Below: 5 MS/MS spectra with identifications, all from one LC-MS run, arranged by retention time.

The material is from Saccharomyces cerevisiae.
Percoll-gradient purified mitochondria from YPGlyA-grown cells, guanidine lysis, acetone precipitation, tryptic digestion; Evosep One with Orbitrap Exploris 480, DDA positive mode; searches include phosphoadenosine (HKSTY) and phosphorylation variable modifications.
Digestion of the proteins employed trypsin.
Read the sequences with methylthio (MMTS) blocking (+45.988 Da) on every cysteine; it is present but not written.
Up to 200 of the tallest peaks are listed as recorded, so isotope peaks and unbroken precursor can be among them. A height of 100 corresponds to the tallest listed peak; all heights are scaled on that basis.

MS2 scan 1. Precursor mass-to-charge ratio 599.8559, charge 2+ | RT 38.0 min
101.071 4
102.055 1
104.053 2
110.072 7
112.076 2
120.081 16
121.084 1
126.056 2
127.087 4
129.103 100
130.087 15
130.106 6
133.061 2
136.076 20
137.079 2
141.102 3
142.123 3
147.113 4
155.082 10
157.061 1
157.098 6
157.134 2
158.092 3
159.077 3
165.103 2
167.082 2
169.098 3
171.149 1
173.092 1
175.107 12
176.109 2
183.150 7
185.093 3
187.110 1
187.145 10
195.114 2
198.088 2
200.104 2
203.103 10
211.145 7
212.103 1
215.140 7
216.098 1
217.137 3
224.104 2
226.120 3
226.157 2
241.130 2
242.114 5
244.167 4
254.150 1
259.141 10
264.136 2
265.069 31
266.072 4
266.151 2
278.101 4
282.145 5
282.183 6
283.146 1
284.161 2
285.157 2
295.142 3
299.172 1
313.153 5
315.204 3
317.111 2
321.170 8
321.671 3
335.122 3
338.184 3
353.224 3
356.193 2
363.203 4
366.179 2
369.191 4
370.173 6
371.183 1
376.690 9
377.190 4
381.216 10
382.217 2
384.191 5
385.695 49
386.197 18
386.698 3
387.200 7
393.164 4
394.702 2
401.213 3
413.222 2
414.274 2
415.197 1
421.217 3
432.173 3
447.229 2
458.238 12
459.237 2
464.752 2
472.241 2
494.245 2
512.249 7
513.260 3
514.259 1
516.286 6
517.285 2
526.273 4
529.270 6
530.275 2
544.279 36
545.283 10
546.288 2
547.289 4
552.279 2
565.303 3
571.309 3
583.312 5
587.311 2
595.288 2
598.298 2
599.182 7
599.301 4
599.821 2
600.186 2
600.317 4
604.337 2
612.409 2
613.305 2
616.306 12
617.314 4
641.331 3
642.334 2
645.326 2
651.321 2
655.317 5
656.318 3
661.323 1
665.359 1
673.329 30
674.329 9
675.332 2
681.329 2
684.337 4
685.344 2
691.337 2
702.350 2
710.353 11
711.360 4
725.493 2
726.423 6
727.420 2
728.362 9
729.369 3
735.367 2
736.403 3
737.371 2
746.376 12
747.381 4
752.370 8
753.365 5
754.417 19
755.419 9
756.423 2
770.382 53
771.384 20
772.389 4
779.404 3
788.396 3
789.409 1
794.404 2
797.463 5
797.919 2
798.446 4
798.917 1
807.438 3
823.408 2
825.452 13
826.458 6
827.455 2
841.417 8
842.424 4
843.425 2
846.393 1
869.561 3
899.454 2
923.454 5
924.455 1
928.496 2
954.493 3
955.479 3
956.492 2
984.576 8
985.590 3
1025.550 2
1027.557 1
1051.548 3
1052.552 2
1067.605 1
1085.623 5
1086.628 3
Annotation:
147.113,y1+ +K
244.167,y2+ +P
315.204,y3+ +A
414.274,y4+ +V
612.409,y6+ +VV
725.493,y7+ +L
984.576,y10+ +DGS
1085.623,y11+ +T
215.140,b2+ +IT
587.311,b6+
129.103,y1-H2O+
130.087,y1-NH3+
226.157,y2-H2O+
1067.605,y11-H2O+
187.145,a2+
130.106,y1-H2O+ iso1
1086.628,y11+ iso1
Proposed peptides:
* ITDGSLVVVAPK [good]
Chemical formula: C54H95N13O17
Measured neutral mass: 1197.697 Da
Order taken from the database: D3-S5

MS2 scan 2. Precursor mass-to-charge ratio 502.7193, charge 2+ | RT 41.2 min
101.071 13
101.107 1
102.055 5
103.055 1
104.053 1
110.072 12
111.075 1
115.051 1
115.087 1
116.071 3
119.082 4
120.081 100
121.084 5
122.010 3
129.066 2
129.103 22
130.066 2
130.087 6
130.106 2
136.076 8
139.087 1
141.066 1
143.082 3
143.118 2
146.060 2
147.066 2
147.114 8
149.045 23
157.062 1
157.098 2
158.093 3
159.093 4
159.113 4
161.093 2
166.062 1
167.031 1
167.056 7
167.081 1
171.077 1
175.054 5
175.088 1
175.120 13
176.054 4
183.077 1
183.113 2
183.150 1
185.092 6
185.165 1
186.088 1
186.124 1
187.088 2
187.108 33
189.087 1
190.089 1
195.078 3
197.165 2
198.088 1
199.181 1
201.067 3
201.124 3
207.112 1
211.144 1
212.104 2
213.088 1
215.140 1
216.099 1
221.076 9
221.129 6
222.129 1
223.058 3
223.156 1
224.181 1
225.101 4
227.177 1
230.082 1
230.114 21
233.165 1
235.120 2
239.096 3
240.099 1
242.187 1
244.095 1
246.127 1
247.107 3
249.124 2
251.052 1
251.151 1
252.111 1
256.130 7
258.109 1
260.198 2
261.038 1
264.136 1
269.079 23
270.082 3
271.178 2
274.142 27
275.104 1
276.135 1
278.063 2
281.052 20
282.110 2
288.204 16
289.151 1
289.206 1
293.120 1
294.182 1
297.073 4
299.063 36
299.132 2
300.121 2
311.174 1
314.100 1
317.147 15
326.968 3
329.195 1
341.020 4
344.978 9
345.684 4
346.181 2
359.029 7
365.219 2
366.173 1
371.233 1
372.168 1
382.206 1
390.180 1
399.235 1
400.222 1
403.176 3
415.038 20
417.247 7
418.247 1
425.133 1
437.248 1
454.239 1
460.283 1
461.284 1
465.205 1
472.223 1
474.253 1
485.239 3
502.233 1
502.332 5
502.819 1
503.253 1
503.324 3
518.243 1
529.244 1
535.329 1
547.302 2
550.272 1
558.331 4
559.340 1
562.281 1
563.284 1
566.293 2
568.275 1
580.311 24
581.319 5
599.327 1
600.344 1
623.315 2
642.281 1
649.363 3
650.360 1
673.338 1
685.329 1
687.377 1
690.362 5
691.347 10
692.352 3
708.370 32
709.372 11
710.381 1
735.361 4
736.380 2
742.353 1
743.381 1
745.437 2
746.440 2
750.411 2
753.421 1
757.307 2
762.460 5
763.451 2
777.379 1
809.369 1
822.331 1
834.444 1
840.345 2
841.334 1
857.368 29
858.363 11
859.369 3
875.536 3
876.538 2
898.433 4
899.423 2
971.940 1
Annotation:
175.120,y1+ +R
288.204,y2+ +I
417.247,y3+ +E
580.311,y4+ +Y
708.370,y5+ +Q
857.368,y6+ +C
297.073,b2+ +FC
425.133,b3+ +Q
158.093,y1-NH3+
271.178,y2-NH3+
399.235,y3-H2O+
400.222,y3-NH3+
563.284,y4-NH3+
690.362,y5-H2O+
691.347,y5-NH3+
345.684,y5-H2O++
840.345,y6-NH3+
269.079,a2+
101.071,Q immonium
102.055,E immonium
120.081,F immonium
136.076,Y immonium
121.084,F immonium iso1
270.082,a2+ iso1
289.206,y2+ iso1
418.247,y3+ iso1
581.319,y4+ iso1
692.352,y5-NH3+ iso1
709.372,y5+ iso1
710.381,y5+ iso2
858.363,y6+ iso1
859.369,y6+ iso2
Proposed peptides:
* FCQYEIR [firm]
Chemical formula: C44H65N11O12S2
Measured neutral mass: 1003.424 Da
Order taken from the database: none

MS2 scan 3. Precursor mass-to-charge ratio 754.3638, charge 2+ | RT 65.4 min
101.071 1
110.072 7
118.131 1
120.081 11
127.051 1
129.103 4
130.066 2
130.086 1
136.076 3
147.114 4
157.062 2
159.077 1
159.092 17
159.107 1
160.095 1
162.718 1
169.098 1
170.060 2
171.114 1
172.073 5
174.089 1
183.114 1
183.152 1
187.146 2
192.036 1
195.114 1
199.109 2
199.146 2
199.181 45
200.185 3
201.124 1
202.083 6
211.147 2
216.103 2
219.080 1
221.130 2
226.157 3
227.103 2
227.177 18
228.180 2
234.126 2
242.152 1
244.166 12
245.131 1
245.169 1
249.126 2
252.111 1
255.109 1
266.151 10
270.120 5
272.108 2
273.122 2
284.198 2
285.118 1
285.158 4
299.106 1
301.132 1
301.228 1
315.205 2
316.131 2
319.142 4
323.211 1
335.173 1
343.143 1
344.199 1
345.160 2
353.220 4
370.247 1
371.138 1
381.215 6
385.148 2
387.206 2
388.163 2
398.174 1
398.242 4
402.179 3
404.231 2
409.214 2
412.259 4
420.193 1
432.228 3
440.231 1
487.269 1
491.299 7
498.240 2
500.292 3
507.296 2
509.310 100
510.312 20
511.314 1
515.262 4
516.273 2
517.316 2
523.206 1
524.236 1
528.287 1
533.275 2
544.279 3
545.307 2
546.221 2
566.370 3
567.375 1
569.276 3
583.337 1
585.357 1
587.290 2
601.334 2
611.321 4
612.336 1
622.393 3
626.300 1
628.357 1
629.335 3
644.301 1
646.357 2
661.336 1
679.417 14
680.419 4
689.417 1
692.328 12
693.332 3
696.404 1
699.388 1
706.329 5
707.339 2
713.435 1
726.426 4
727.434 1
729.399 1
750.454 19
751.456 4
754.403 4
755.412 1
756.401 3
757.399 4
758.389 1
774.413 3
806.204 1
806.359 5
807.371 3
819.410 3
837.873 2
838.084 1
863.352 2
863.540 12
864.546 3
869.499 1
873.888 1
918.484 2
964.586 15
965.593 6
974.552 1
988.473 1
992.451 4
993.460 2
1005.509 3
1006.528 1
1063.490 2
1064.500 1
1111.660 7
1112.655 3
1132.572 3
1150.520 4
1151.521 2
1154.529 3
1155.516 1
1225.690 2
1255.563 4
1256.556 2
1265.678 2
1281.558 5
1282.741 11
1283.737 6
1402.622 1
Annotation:
147.114,y1+ +K
409.214,y3+ +FD
524.236,y4+ +D
692.328,y6+ +PA
992.451,y8+ +WN
1063.490,y9+ +A
1150.520,y10+ +S
1281.558,y11+ +M
227.177,b2+ +II
129.103,y1-H2O+
130.086,y1-NH3+
199.181,a2+
345.160,internal SAW
546.221,internal PADFD
120.081,F immonium
159.092,W immonium
160.095,W immonium iso1
200.185,a2+ iso1
228.180,b2+ iso1
693.332,y6+ iso1
993.460,y8+ iso1
1064.500,y9+ iso1
1151.521,y10+ iso1
Proposed peptides:
* IIMSAWNPADFDK [firm]
Chemical formula: C69H102N16O20S
Measured neutral mass: 1506.713 Da
Order taken from the database: W6-N7, P8-A9, F11-D12

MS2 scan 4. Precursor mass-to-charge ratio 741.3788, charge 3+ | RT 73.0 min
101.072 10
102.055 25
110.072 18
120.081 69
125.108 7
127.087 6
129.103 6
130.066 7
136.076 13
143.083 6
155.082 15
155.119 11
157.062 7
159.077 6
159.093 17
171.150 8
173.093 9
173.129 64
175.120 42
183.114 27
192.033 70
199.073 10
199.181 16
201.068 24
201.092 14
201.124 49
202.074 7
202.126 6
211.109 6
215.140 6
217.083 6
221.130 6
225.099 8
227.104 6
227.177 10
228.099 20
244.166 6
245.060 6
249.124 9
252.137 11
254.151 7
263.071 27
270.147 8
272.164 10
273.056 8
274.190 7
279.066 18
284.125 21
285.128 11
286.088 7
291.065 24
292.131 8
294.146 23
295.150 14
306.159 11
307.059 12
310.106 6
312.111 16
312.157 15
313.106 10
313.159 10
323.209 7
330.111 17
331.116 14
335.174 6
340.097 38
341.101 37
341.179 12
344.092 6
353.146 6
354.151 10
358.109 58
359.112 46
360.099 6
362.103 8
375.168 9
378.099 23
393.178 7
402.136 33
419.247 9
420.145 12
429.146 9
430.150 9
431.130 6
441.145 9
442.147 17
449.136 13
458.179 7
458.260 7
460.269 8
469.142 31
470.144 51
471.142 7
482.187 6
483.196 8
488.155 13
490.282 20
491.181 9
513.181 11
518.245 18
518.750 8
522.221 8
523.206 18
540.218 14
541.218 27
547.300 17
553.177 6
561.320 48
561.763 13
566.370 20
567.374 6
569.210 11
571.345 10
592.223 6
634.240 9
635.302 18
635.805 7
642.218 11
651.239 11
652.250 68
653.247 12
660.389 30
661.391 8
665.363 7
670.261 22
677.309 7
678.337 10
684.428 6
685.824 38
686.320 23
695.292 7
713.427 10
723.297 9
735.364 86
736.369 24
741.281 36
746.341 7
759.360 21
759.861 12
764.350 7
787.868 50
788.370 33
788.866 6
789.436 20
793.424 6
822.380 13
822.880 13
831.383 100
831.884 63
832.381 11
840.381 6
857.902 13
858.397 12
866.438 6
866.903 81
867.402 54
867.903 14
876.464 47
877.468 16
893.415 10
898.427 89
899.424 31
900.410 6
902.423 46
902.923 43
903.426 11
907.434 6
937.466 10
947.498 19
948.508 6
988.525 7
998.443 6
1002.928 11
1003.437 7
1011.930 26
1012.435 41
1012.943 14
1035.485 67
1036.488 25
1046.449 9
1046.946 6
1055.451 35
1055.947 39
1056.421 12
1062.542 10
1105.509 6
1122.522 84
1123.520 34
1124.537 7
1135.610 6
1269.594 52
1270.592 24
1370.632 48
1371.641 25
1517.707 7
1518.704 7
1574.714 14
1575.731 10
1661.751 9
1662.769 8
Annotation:
175.120,y1+ +R
306.159,y2+ +M
419.247,y3+ +I
490.282,y4+ +A
561.320,y5+ +A
660.389,y6+ +V
789.436,y7+ +E
876.464,y8+ +S
947.498,y9+ +A
1062.542,y10+ +D
227.177,b2+ +LL
458.260,b5+ +SSG
571.345,b6+ +I
684.428,b7+ +L
199.181,a2+
102.055,E immonium
661.391,y6+ iso1
877.468,y8+ iso1
948.508,y9+ iso1
Proposed peptides:
* LLSSGILTSSSNDASEVAAIMR [good]
Chemical formula: C92H160N26O35S
Measured neutral mass: 2221.115 Da
Order taken from the database: S3-G5, T8-N12

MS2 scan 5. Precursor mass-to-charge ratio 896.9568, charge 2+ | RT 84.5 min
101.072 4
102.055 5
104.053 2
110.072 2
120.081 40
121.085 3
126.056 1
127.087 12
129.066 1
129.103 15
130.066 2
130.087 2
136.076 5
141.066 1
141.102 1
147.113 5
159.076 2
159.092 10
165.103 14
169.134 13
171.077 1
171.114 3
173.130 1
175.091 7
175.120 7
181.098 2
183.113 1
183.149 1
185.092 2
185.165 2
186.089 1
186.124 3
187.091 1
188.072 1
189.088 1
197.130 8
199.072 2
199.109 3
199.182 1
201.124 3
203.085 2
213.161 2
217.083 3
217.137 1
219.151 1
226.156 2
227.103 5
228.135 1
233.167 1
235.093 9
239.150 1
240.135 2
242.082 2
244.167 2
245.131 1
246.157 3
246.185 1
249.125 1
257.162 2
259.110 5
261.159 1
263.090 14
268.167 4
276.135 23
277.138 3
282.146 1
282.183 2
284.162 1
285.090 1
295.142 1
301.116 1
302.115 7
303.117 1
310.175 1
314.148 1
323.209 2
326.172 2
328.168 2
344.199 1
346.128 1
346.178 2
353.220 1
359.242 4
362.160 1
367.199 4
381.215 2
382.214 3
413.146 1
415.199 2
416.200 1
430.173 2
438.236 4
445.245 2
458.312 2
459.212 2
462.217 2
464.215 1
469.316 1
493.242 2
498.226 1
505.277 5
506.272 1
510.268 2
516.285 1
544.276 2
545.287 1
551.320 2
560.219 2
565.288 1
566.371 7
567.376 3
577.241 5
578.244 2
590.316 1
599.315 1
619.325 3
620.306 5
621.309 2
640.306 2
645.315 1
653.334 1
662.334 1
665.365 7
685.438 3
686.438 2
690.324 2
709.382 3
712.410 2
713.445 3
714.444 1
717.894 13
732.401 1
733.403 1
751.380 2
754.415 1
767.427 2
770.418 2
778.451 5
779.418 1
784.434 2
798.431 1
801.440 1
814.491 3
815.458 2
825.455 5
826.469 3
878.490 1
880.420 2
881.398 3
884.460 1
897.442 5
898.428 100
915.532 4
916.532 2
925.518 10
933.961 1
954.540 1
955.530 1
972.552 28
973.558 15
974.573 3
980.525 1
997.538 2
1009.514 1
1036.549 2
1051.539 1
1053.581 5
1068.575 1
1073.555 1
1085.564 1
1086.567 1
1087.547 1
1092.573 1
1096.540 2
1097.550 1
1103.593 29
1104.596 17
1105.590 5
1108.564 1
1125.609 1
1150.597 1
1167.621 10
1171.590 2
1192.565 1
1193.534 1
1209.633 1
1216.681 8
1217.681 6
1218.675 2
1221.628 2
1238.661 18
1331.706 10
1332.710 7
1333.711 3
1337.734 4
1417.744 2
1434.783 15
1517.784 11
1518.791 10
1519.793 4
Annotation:
175.120,y1+ +R
246.157,y2+ +A
359.242,y3+ +I
458.312,y4+ +V
685.438,y6+ +NL
814.491,y7+ +E
915.532,y8+ +T
972.552,y9+ +G
1103.593,y10+ +M
1216.681,y11+ +I
1331.706,y12+ +D
1517.784,y13+ +W
276.135,b2+ +FQ
462.217,b3+ +W
577.241,b4+ +D
690.324,b5+ +I
954.540,y9-H2O+
955.530,y9-NH3+
1086.567,y10-NH3+
259.110,b2-NH3+
560.219,b4-NH3+
662.334,a5+
415.199,internal WDI
430.173,internal QWD
101.072,Q immonium
102.055,E immonium
104.053,M immonium
120.081,F immonium
159.092,W immonium
121.085,F immonium iso1
277.138,b2+ iso1
416.200,internal WDI iso1
578.244,b4+ iso1
686.438,y6+ iso1
916.532,y8+ iso1
973.558,y9+ iso1
1104.596,y10+ iso1
1105.590,y10+ iso2
1217.681,y11+ iso1
1218.675,y11+ iso2
1332.710,y12+ iso1
1333.711,y12+ iso2
1518.791,y13+ iso1
1519.793,y13+ iso2
Proposed peptides:
* FQWDIMGTENLVIAR [firm]
Chemical formula: C81H125N21O23S
Measured neutral mass: 1791.899 Da
Order taken from the database: F1-Q2, N10-L11